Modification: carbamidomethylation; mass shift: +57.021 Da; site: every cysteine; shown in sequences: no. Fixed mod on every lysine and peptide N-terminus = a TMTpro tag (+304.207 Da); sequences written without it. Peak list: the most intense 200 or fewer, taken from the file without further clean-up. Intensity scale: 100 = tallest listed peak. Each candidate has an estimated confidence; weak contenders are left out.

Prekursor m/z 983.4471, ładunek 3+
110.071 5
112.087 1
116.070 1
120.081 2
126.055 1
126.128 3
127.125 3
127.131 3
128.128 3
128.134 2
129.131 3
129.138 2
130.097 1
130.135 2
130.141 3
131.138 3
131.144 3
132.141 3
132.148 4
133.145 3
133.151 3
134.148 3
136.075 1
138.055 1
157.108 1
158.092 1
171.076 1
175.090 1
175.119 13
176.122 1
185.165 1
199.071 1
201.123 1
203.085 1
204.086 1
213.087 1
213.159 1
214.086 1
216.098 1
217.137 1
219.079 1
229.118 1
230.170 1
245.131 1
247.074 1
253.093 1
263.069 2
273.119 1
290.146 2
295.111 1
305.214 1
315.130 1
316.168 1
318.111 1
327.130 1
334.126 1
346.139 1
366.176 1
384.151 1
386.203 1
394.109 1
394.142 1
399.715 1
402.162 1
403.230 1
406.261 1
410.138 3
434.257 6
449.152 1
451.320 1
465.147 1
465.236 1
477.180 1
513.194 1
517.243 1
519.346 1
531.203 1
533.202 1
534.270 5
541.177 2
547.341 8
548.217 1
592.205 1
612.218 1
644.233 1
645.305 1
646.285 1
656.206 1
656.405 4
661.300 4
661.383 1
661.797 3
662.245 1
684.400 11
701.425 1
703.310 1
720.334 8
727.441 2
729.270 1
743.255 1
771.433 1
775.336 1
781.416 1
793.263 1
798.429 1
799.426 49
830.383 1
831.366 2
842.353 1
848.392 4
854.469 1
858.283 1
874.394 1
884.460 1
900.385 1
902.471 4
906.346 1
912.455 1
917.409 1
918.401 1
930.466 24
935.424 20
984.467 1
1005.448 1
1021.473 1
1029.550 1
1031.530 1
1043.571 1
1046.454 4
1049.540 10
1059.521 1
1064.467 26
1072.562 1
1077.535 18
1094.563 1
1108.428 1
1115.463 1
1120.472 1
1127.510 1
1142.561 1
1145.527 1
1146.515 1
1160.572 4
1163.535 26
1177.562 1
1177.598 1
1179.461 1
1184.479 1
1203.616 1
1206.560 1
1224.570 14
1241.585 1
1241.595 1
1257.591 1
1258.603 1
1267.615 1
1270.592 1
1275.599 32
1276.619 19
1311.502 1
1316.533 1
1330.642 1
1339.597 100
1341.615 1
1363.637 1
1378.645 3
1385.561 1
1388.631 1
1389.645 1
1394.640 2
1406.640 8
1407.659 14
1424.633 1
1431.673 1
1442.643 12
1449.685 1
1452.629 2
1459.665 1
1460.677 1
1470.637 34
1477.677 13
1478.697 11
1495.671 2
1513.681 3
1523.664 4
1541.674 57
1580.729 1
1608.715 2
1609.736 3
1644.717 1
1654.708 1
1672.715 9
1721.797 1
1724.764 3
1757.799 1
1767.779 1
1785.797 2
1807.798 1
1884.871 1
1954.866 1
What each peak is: 110.071: immonium H, 112.087: immonium R-NH3, 120.081: immonium F, 126.128: tag reporter, 127.125: tag reporter, 127.131: tag reporter, 128.128: tag reporter, 128.134: tag reporter, 129.131: tag reporter, 129.138: tag reporter, 130.135: tag reporter, 130.141: tag reporter, 131.138: tag reporter, 131.144: tag reporter, 132.141: tag reporter, 132.148: tag reporter, 133.145: tag reporter, 133.151: tag reporter, 134.148: tag reporter, 157.108: y1-H2O, 158.092: y1-NH3, 175.090: internal MA-CO, 175.119: y1, 176.122: y1 M+1, 185.165: internal LV-CO, 201.123: internal VE-CO, 203.085: internal MA, 213.159: internal LV, 216.098: internal SQ, 217.137: internal ML-CO, 219.079: internal DM-CO, 229.118: internal VE, 245.131: internal ML, 247.074: internal DM, 253.093: internal HD, 263.069: internal M[+15.9949]D, 273.119: y2-NH3, 290.146: y2, 295.111: internal FM[+15.9949], 305.214: cleaved tag, 315.130: internal QGE, 316.168: internal AML, 318.111: internal DMA, 334.126: internal MAM, 366.176: internal LHD, 386.203: y3-NH3, 394.109: internal M[+15.9949]DM, 394.142: internal DMF, 402.162: internal ESQG, 403.230: y3, 406.261: a1, 410.138: internal FM[+15.9949]D, 434.257: b1, 449.152: internal DMAM, 465.147: internal M[+15.9949]DMA, 517.243: y4-NH3, 519.346: a2, 531.203: internal HDMF, 534.270: y4, 541.177: internal DMFM[+15.9949], 547.341: b2, 645.305: y5-H2O, 646.285: y5-NH3, 656.405: a3, 661.300: b8-H2O²⁺, 661.797: b8-H2O²⁺ M+1, 684.400: b3, 703.310: y6-NH3, 720.334: y6, 771.433: a4, 781.416: b4-H2O, 799.426: b4, 830.383: y7-H2O, 831.366: y7-NH3, 848.392: y7, 902.471: a5, 912.455: b5-H2O, 917.409: y8-H2O, 918.401: y8-NH3, 930.466: b5, 935.424: y8, 1046.454: y9-H2O, 1049.540: a6, 1059.521: b6-H2O, 1064.467: y9, 1077.535: b6, 1145.527: y10-H2O, 1146.515: y10-NH3, 1160.572: b7-CH4SO, 1163.535: y10, 1206.560: b7-H2O, 1224.570: b7, 1258.603: y11-H2O, 1275.599: b8-CH4SO, 1276.619: y11, 1339.597: b8, 1389.645: y12-H2O, 1406.640: b9-CH4SO, 1407.659: y12, 1442.643: a9, 1452.629: b9-H2O, 1470.637: b9, 1477.677: b10-CH4SO, 1513.681: a10, 1523.664: b10-H2O, 1541.674: b10, 1608.715: b11-CH4SO, 1609.736: y14, 1644.717: a11, 1654.708: b11-H2O, 1672.715: b11, 1721.797: b12-CH4SO, 1724.764: y15, 1757.799: a12, 1767.779: b12-H2O, 1785.797: b12, 1807.798: y16-CH4SO, 1884.871: b13, 1954.866: y17-CH4SO
Likeliest peptide: ELHDMFM[+15.9949]DMAMLVESQGEMIDR
Conf.: confident, 98%
Other candidates: -
Error: -0.8 ppm | Share of listed intensity explained: 92% | Bonds covered: 20 of 21 | Taxon: Rattus norvegicus | Stretches of unproven order: G17-E18

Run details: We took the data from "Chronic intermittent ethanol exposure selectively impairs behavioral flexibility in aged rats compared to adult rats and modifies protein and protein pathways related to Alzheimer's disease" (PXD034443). This one is from Rattus norvegicus. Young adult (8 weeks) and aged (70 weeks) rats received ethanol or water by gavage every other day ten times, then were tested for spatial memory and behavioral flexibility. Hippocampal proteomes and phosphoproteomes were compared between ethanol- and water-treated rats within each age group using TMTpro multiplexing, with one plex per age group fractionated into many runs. The sample: material: hippocampus; time: young adult (8 weeks old at start); tmt mix: ethanol gavage and water gavage rats; fraction: 21. Enzyme used for proteolysis: trypsin. What were the spectra measured on? Q Exactive HF.